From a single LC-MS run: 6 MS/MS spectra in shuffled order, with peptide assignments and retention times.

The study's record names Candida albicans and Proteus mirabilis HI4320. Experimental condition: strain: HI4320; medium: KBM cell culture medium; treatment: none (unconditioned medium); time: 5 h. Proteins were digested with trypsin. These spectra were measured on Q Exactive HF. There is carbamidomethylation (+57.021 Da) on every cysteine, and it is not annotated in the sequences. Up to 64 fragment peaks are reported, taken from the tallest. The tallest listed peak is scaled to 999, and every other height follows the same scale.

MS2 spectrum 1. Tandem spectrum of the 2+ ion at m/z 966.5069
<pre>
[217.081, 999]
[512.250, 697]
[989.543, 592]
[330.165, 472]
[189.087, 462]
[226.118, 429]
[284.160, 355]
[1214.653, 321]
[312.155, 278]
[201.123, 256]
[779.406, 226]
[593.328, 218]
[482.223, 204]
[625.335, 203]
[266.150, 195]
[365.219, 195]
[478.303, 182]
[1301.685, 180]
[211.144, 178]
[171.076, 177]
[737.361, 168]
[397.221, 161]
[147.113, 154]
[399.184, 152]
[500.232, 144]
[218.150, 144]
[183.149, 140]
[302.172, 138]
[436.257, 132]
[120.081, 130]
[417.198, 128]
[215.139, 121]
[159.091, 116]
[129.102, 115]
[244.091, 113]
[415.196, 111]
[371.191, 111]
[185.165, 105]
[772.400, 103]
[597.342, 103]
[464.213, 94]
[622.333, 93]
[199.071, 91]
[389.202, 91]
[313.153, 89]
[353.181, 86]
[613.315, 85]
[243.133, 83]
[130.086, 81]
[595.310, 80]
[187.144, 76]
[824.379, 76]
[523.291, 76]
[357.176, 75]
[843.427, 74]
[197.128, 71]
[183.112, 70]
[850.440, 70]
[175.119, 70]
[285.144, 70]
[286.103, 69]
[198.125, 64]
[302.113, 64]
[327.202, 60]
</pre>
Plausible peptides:
1. SELSTLSPQPLWDIFAK (0.99)
What each peak is:
<pre>
[217.081, 999] [b2]
[512.250, 697] [internal PLWD]
[989.543, 592] [y8]
[330.165, 472] [b3]
[189.087, 462] [a2]
[226.118, 429] [internal PQ]
[284.160, 355] [?]
[1214.653, 321] [y10]
[312.155, 278] [b3-H2O]
[201.123, 256] [y2-NH3]
[779.406, 226] [y6]
[593.328, 218] [y5]
[482.223, 204] [?]
[625.335, 203] [internal PLWDI]
[266.150, 195] [?]
[365.219, 195] [y3]
[478.303, 182] [y4]
[1301.685, 180] [y11]
[211.144, 178] [internal PL]
[171.076, 177] [?]
[737.361, 168] [internal PQPLWD]
[397.221, 161] [internal PLW]
[147.113, 154] [y1]
[399.184, 152] [b4-H2O]
[500.232, 144] [b5-H2O]
[218.150, 144] [y2]
[183.149, 140] [internal PL-CO]
[302.172, 138] [a3]
[436.257, 132] [internal PQPL]
[120.081, 130] [imm(F)]
[417.198, 128] [b4]
[215.139, 121] [internal TL]
[159.091, 116] [imm(W)]
[129.102, 115] [y1-H2O]
[244.091, 113] [?]
[415.196, 111] [internal LWD]
[371.191, 111] [?]
[185.165, 105] [?]
[772.400, 103] [internal PLWDIF]
[597.342, 103] [?]
[464.213, 94] [?]
[622.333, 93] [internal PQPLW]
[199.071, 91] [b2-H2O]
[389.202, 91] [a4]
[313.153, 89] [internal SPQ]
[353.181, 86] [?]
[613.315, 85] [b6-H2O]
[243.133, 83] [internal EL]
[130.086, 81] [y1-NH3]
[595.310, 80] [?]
[187.144, 76] [internal TL-CO]
[824.379, 76] [?]
[523.291, 76] [?]
[357.176, 75] [?]
[843.427, 74] [?]
[197.128, 71] [internal TL-H2O]
[183.112, 70] [?]
[850.440, 70] [?]
[175.119, 70] [?]
[285.144, 70] [?]
[286.103, 69] [?]
[198.125, 64] [internal PQ-CO]
[302.113, 64] [internal WD]
[327.202, 60] [?]
</pre>
Recorded at 167.5 min

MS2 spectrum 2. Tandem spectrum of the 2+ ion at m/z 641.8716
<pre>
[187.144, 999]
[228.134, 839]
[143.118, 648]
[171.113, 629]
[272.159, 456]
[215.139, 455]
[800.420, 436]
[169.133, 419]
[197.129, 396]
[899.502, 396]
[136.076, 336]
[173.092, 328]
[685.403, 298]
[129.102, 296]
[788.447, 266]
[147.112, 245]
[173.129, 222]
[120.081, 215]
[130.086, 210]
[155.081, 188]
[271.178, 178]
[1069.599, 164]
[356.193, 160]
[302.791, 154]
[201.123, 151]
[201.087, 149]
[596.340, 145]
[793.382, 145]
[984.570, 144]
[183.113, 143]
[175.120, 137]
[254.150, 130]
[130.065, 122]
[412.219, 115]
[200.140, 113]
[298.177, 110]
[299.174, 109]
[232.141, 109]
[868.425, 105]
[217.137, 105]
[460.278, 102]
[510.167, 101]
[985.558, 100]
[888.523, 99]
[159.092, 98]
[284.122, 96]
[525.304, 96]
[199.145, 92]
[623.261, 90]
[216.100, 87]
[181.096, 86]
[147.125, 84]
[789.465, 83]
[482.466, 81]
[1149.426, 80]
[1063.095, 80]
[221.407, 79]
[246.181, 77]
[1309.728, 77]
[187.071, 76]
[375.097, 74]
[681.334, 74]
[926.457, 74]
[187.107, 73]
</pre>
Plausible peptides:
1. GLGAPVTNIALEK (0.99)
What each peak is:
<pre>
[187.144, 999] [?]
[228.134, 839] [b3]
[143.118, 648] [a2]
[171.113, 629] [b2]
[272.159, 456] [?]
[215.139, 455] [?]
[800.420, 436] [?]
[169.133, 419] [?]
[197.129, 396] [?]
[899.502, 396] [?]
[136.076, 336] [?]
[173.092, 328] [?]
[685.403, 298] [?]
[129.102, 296] [y1-H2O]
[788.447, 266] [y7]
[147.112, 245] [y1]
[173.129, 222] [?]
[120.081, 215] [?]
[130.086, 210] [y1-NH3]
[155.081, 188] [?]
[271.178, 178] [a4]
[1069.599, 164] [?]
[356.193, 160] [?]
[302.791, 154] [?]
[201.123, 151] [?]
[201.087, 149] [?]
[596.340, 145] [b7]
[793.382, 145] [?]
[984.570, 144] [y9]
[183.113, 143] [?]
[175.120, 137] [?]
[254.150, 130] [?]
[130.065, 122] [?]
[412.219, 115] [internal PVTN]
[200.140, 113] [a3]
[298.177, 110] [internal PVT]
[299.174, 109] [b4]
[232.141, 109] [?]
[868.425, 105] [?]
[217.137, 105] [?]
[460.278, 102] [y4]
[510.167, 101] [?]
[985.558, 100] [?]
[888.523, 99] [?]
[159.092, 98] [?]
[284.122, 96] [?]
[525.304, 96] [internal PVTNI]
[199.145, 92] [?]
[623.261, 90] [?]
[216.100, 87] [?]
[181.096, 86] [?]
[147.125, 84] [?]
[789.465, 83] [?]
[482.466, 81] [?]
[1149.426, 80] [?]
[1063.095, 80] [?]
[221.407, 79] [?]
[246.181, 77] [?]
[1309.728, 77] [?]
[187.071, 76] [?]
[375.097, 74] [?]
[681.334, 74] [?]
[926.457, 74] [?]
[187.107, 73] [?]
</pre>
Recorded at 78.9 min

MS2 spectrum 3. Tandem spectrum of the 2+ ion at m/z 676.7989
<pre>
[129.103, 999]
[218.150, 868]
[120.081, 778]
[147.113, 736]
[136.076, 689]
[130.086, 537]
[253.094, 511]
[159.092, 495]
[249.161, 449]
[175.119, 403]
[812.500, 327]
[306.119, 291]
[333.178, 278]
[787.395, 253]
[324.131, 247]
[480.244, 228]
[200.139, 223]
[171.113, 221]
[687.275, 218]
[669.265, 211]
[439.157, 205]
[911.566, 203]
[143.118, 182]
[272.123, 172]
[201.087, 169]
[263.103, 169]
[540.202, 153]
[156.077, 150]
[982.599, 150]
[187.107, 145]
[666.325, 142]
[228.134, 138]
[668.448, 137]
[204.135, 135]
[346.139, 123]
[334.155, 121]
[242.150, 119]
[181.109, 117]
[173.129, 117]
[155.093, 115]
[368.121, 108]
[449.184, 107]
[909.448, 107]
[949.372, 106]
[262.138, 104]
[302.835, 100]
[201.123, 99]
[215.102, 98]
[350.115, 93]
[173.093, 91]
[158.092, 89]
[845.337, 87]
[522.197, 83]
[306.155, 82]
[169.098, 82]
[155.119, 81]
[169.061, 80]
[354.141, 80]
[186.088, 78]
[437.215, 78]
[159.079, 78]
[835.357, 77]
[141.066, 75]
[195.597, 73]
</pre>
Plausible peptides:
1. ADHDTFWFDAK (0.99)
What each peak is:
<pre>
[129.103, 999] [y1-H2O]
[218.150, 868] [y2]
[120.081, 778] [imm(F)]
[147.113, 736] [y1]
[136.076, 689] [?]
[130.086, 537] [y1-NH3]
[253.094, 511] [internal DH]
[159.092, 495] [imm(W)]
[249.161, 449] [?]
[175.119, 403] [?]
[812.500, 327] [?]
[306.119, 291] [b3-H2O]
[333.178, 278] [y3]
[787.395, 253] [?]
[324.131, 247] [b3]
[480.244, 228] [y4]
[200.139, 223] [y2-H2O]
[171.113, 221] [?]
[687.275, 218] [b6]
[669.265, 211] [b6-H2O]
[439.157, 205] [b4]
[911.566, 203] [?]
[143.118, 182] [?]
[272.123, 172] [?]
[201.087, 169] [?]
[263.103, 169] [internal FD]
[540.202, 153] [b5]
[156.077, 150] [?]
[982.599, 150] [?]
[187.107, 145] [?]
[666.325, 142] [y5]
[228.134, 138] [?]
[668.448, 137] [?]
[204.135, 135] [?]
[346.139, 123] [?]
[334.155, 121] [internal FW]
[242.150, 119] [?]
[181.109, 117] [?]
[173.129, 117] [?]
[155.093, 115] [?]
[368.121, 108] [internal DHD]
[449.184, 107] [internal WFD]
[909.448, 107] [?]
[949.372, 106] [?]
[262.138, 104] [?]
[302.835, 100] [?]
[201.123, 99] [y2-NH3]
[215.102, 98] [?]
[350.115, 93] [?]
[173.093, 91] [?]
[158.092, 89] [?]
[845.337, 87] [?]
[522.197, 83] [b5-H2O]
[306.155, 82] [?]
[169.098, 82] [?]
[155.119, 81] [?]
[169.061, 80] [b2-H2O]
[354.141, 80] [internal HDT]
[186.088, 78] [?]
[437.215, 78] [?]
[159.079, 78] [a2]
[835.357, 77] [?]
[141.066, 75] [?]
[195.597, 73] [?]
</pre>
Another precursor seems to contribute: AVAEAVGSPAVIIR, charge 2, m/z 676.90; its peaks: b2 171.113, y1 175.119, b3 242.150, y6 668.448, y8 812.500, y9 911.566, y10 982.599
Recorded at 73.1 min

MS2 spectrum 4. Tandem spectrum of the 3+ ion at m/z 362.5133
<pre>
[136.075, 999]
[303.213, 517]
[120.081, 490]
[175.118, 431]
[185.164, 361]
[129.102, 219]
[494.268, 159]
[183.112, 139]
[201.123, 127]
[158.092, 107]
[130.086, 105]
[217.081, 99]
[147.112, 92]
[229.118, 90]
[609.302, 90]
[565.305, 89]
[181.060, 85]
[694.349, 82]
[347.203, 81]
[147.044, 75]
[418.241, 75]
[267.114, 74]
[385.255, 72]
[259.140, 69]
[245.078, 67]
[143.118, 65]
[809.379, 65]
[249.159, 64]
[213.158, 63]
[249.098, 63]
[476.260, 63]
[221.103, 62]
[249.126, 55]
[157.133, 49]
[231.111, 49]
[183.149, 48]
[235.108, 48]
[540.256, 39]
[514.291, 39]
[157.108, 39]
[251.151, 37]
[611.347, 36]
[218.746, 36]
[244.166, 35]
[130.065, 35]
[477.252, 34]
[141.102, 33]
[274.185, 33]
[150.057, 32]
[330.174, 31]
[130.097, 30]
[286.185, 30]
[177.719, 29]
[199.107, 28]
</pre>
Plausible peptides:
1. YLDEFDKR (0.99)
What each peak is:
<pre>
[136.075, 999] [imm(Y)]
[303.213, 517] [y2]
[120.081, 490] [imm(F)]
[175.118, 431] [y1]
[185.164, 361] [?]
[129.102, 219] [?]
[494.268, 159] [?]
[183.112, 139] [?]
[201.123, 127] [internal LD-CO]
[158.092, 107] [y1-NH3]
[130.086, 105] [?]
[217.081, 99] [internal DE-CO]
[147.112, 92] [?]
[229.118, 90] [internal LD]
[609.302, 90] [?]
[565.305, 89] [y4]
[181.060, 85] [?]
[694.349, 82] [y5]
[347.203, 81] [?]
[147.044, 75] [?]
[418.241, 75] [y3]
[267.114, 74] [?]
[385.255, 72] [?]
[259.140, 69] [b2-H2O]
[245.078, 67] [internal DE]
[143.118, 65] [?]
[809.379, 65] [y6]
[249.159, 64] [a2]
[213.158, 63] [?]
[249.098, 63] [?]
[476.260, 63] [?]
[221.103, 62] [?]
[249.126, 55] [?]
[157.133, 49] [?]
[231.111, 49] [?]
[183.149, 48] [?]
[235.108, 48] [?]
[540.256, 39] [?]
[514.291, 39] [?]
[157.108, 39] [y1-H2O]
[251.151, 37] [?]
[611.347, 36] [?]
[218.746, 36] [?]
[244.166, 35] [?]
[130.065, 35] [?]
[477.252, 34] [?]
[141.102, 33] [?]
[274.185, 33] [?]
[150.057, 32] [?]
[330.174, 31] [?]
[130.097, 30] [?]
[286.185, 30] [y2-NH3]
[177.719, 29] [?]
[199.107, 28] [?]
</pre>
Recorded at 29.4 min

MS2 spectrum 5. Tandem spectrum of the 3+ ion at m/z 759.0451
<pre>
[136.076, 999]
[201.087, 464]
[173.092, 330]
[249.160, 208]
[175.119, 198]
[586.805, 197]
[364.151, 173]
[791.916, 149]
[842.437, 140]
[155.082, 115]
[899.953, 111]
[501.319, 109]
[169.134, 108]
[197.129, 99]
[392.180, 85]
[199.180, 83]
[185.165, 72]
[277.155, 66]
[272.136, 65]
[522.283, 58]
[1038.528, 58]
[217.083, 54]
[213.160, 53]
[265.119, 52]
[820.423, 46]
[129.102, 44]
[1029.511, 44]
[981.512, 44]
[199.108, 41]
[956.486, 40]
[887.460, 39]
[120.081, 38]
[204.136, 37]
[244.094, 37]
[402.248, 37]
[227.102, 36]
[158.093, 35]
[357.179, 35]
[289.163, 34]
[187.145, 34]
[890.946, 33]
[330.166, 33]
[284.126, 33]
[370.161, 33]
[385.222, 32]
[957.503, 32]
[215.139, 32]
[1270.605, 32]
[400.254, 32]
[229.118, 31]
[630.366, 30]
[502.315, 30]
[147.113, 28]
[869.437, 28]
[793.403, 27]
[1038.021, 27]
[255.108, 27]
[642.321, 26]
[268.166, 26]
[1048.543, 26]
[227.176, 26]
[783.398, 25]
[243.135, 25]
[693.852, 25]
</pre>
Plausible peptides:
1. AEYLDTPVVDEREQEVLNR (0.99)
What each peak is:
<pre>
[136.076, 999] [imm(Y)]
[201.087, 464] [b2]
[173.092, 330] [a2]
[249.160, 208] [internal YL-CO]
[175.119, 198] [y1]
[586.805, 197] [y9++]
[364.151, 173] [b3]
[791.916, 149] [y13++]
[842.437, 140] [y14++]
[155.082, 115] [?]
[899.953, 111] [y15++]
[501.319, 109] [y4]
[169.134, 108] [internal PV-CO]
[197.129, 99] [internal PV]
[392.180, 85] [internal YLD]
[199.180, 83] [?]
[185.165, 72] [internal VL-CO]
[277.155, 66] [internal YL]
[272.136, 65] [y2-NH3]
[522.283, 58] [y8++]
[1038.528, 58] [y17++ iso1]
[217.083, 54] [internal DT]
[213.160, 53] [internal VL]
[265.119, 52] [?]
[820.423, 46] [?]
[129.102, 44] [?]
[1029.511, 44] [y17-NH3++]
[981.512, 44] [?]
[199.108, 41] [internal TP]
[956.486, 40] [y16++]
[887.460, 39] [y7]
[120.081, 38] [?]
[204.136, 37] [?]
[244.094, 37] [?]
[402.248, 37] [y3]
[227.102, 36] [?]
[158.093, 35] [y1-NH3]
[357.179, 35] [internal QEV]
[289.163, 34] [y2]
[187.145, 34] [?]
[890.946, 33] [y15-H2O++]
[330.166, 33] [internal LDT]
[284.126, 33] [?]
[370.161, 33] [?]
[385.222, 32] [y3-NH3]
[957.503, 32] [?]
[215.139, 32] [?]
[1270.605, 32] [y10-NH3]
[400.254, 32] [?]
[229.118, 31] [internal LD]
[630.366, 30] [y5]
[502.315, 30] [?]
[147.113, 28] [?]
[869.437, 28] [?]
[793.403, 27] [?]
[1038.021, 27] [y17++]
[255.108, 27] [?]
[642.321, 26] [?]
[268.166, 26] [?]
[1048.543, 26] [?]
[227.176, 26] [?]
[783.398, 25] [y13-NH3++]
[243.135, 25] [?]
[693.852, 25] [y11++]
</pre>
Recorded at 90.9 min

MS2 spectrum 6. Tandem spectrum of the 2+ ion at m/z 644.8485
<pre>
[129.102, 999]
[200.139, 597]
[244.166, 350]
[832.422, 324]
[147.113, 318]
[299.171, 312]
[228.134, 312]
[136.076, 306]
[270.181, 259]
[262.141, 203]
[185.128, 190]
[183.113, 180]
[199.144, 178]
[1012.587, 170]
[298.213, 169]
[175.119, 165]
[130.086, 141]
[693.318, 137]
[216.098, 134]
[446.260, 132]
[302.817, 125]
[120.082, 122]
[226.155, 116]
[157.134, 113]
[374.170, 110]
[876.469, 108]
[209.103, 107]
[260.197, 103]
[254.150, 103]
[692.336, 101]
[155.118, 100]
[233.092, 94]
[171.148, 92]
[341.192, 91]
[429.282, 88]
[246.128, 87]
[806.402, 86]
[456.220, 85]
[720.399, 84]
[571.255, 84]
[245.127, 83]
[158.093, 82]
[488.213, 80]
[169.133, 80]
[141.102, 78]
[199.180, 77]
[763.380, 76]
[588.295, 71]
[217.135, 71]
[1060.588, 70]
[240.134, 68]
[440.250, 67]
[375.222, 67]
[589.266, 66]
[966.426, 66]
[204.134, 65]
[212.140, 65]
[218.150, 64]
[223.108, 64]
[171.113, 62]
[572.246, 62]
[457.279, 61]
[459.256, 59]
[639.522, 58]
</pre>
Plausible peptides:
1. KTNLPFENTPK (0.99)
What each peak is:
<pre>
[129.102, 999] [y1-H2O]
[200.139, 597] [?]
[244.166, 350] [y2]
[832.422, 324] [y7]
[147.113, 318] [y1]
[299.171, 312] [?]
[228.134, 312] [?]
[136.076, 306] [?]
[270.181, 259] [?]
[262.141, 203] [?]
[185.128, 190] [?]
[183.113, 180] [?]
[199.144, 178] [?]
[1012.587, 170] [?]
[298.213, 169] [?]
[175.119, 165] [?]
[130.086, 141] [y1-NH3]
[693.318, 137] [?]
[216.098, 134] [?]
[446.260, 132] [?]
[302.817, 125] [?]
[120.082, 122] [imm(F)]
[226.155, 116] [y2-H2O]
[157.134, 113] [?]
[374.170, 110] [?]
[876.469, 108] [?]
[209.103, 107] [?]
[260.197, 103] [?]
[254.150, 103] [?]
[692.336, 101] [?]
[155.118, 100] [?]
[233.092, 94] [?]
[171.148, 92] [?]
[341.192, 91] [?]
[429.282, 88] [a4]
[246.128, 87] [?]
[806.402, 86] [?]
[456.220, 85] [?]
[720.399, 84] [?]
[571.255, 84] [?]
[245.127, 83] [?]
[158.093, 82] [?]
[488.213, 80] [?]
[169.133, 80] [?]
[141.102, 78] [?]
[199.180, 77] [?]
[763.380, 76] [?]
[588.295, 71] [y5]
[217.135, 71] [?]
[1060.588, 70] [?]
[240.134, 68] [?]
[440.250, 67] [b4-NH3]
[375.222, 67] [?]
[589.266, 66] [?]
[966.426, 66] [?]
[204.134, 65] [?]
[212.140, 65] [b2-H2O]
[218.150, 64] [?]
[223.108, 64] [?]
[171.113, 62] [?]
[572.246, 62] [?]
[457.279, 61] [b4]
[459.256, 59] [y4]
[639.522, 58] [?]
</pre>
Recorded at 29.6 min